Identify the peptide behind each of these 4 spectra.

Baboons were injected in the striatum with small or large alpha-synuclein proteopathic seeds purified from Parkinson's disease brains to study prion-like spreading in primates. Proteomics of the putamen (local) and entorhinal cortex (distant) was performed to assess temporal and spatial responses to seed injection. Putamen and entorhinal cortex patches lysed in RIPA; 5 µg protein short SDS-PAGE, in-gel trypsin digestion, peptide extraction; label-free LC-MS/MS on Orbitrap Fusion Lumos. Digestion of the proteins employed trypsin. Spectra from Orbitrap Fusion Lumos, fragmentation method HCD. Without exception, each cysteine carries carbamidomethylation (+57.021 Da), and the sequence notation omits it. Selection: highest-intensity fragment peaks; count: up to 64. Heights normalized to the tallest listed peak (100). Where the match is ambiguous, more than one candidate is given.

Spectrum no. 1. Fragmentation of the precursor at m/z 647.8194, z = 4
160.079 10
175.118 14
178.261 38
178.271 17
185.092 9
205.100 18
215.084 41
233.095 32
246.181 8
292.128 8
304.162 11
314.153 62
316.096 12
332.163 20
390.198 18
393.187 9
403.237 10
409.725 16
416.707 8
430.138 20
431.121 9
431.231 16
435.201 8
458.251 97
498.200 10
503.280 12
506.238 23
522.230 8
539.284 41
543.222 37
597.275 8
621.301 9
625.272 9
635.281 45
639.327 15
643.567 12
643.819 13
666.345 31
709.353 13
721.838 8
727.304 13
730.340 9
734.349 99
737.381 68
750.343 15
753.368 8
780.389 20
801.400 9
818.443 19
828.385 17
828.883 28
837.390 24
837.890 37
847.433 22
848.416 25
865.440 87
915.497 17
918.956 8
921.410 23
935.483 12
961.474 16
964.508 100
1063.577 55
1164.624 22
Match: ETAHWKPPPWNDVDPPKDTMVK (90%)
Theoretical neutral mass: 2587.2529 Da
Intensity explained: 21%
Bond coverage: 6 of 21
Peak annotations:
y2 +VK	246.18
y7	818.44
y7(2+)	409.73
y8 +P	915.50
y8(2+)	458.25
b5	625.27
b6 +K	753.37
b12(2+)	730.34
b14(2+) +VD	837.39
b7-H2O(2+)	416.71
b14-H2O(2+)	828.39
a5	597.28
precursor-NH3(4+)	643.57
precursor-NH3(4+) 13C	643.82
b14-H2O(2+) 13C	828.88
b14(2+) 13C	837.89
Probable second peptide in the scan: EGM[+15.9949]NIVEAMER (2+), giving y1 175.12, y2 304.16, y3 435.20, y4 506.24, y5 635.28, y6 734.35, y7 847.43, y8 961.47

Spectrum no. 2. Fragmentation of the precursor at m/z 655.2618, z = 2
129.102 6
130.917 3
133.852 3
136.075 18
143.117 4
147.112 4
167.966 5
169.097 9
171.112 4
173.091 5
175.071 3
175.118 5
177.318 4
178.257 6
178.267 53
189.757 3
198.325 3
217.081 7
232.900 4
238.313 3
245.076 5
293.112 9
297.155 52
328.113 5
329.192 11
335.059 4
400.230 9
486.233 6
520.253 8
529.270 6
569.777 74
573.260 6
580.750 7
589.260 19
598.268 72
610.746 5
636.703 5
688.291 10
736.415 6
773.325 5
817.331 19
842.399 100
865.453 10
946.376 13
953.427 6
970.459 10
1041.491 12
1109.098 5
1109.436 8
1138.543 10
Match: EAYEEDEDGPR (90%)
Theoretical neutral mass: 1308.5106 Da
Intensity explained: 14%
Bond coverage: 7 of 10
Peak annotations:
y1 +R	175.12
y3 +GP	329.19
y5 +ED	573.26
y6 +D	688.29
y7 +E	817.33
y8 +E	946.38
y9 +Y	1109.44
a2	173.09
imm(Y)	136.08
Probable second peptide in the scan: VAPAQPSEEGPAR (2+), giving b2 171.11, y4 400.23, y5 529.27, y8 842.40, y9 970.46, y10 1041.49, y11 1138.54

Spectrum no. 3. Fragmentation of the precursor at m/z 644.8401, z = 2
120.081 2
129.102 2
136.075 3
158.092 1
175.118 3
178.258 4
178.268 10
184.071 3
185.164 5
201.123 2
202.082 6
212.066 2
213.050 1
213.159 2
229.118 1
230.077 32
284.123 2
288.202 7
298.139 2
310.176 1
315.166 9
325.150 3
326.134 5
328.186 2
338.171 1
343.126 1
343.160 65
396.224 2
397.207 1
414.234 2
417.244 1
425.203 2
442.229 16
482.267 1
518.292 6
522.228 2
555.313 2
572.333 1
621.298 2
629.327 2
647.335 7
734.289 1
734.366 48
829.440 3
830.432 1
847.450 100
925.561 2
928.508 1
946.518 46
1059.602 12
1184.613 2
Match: NDLVISETELR (99%)
Theoretical neutral mass: 1287.6670 Da
Intensity explained: 90%
Bond coverage: 9 of 10
Peak annotations:
y1 +R	175.12
y2 +L	288.20
y3 +E	417.24
y4 +T	518.29
y5 +E	647.34
y6 +S	734.37
y7 +I	847.45
y8 +V	946.52
y9 +L	1059.60
b2 +ND	230.08
b3 +L	343.16
b4 +V	442.23
b5 +I	555.31
y1-NH3	158.09
y5-H2O	629.33
y7-H2O	829.44
y8-H2O	928.51
b2-H2O	212.07
b2-NH3	213.05
b3-H2O	325.15
b3-NH3	326.13
b4-NH3	425.20
a2	202.08
a3	315.17
a4	414.23
internal-LV-CO	185.16
internal-IS	201.12
internal-LV	213.16
internal-DL	229.12
internal-DLV	328.19

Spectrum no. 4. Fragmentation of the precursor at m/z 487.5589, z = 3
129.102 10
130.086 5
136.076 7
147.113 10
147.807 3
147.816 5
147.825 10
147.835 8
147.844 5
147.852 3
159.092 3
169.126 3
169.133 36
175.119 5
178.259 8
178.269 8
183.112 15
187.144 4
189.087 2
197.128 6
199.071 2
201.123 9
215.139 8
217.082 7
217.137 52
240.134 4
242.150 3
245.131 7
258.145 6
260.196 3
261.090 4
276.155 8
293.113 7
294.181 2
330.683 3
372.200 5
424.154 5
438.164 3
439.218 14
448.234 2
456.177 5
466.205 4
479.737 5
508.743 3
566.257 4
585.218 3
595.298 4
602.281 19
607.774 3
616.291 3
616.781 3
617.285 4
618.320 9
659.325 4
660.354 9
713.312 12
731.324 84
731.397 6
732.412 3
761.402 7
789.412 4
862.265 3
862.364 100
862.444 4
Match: EVTDEDLNNHFK (90%)
Theoretical neutral mass: 1459.6579 Da
Intensity explained: 9%
Bond coverage: 6 of 11
Peak annotations:
y1 +K	147.11
y2 +F	294.18
y5 +NNH	659.33
y8(2+) +EDL	508.74
y9(2+) +D	566.26
y10(2+) +T	616.78
y1-H2O	129.10
y1-NH3	130.09
y10-H2O(2+)	607.77
a2	201.12
y10(2+) 13C	617.29
Probable second peptide in the scan: IMEYYEK (2+), giving b2 245.13, y2 276.16, y3 439.22, y4 602.28, y5 731.32, y6 862.36